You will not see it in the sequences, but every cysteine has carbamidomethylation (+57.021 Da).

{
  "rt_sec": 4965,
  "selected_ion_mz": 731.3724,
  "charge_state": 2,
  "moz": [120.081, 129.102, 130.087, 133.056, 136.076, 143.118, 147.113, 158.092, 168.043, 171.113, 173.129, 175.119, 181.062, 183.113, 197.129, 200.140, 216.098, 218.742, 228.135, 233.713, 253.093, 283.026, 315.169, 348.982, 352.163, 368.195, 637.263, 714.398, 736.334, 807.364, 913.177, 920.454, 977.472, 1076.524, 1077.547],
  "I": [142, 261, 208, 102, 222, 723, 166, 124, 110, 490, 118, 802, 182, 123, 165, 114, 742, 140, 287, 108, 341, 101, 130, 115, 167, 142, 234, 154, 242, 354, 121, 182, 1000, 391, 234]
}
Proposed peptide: GISQVGLAVSEMDR
Confidence: 99%
Calculated monoisotopic mass: 1460.7293 Da | Backbone bonds with an ion: 7 of 13 | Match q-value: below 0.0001 | Taxon: Proteus mirabilis | Residues whose order the peaks leave open: G1-I2, S3-V5, S10-D13
Fragment annotation: [(977.472, "y9"), (175.119, "y1"), (216.098, "int SQ"), (143.118, "a2"), (171.113, "b2"), (807.364, "y7"), (228.135, "int QV"), (736.334, "y6"), (637.263, "y5"), (920.454, "y8"), (368.195, "b4-H2O"), (315.169, "int SQV"), (158.092, "y1-NH3"), (200.140, "int QV-CO")]

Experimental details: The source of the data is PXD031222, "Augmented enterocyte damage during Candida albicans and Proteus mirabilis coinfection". The study covers Candida albicans and Proteus mirabilis HI4320. The sample: strain: HI4320; medium: KBM cell culture medium; treatment: none (unconditioned medium); time: 5 h. The digest was prepared with trypsin. Mass spectrometer used: Q Exactive HF.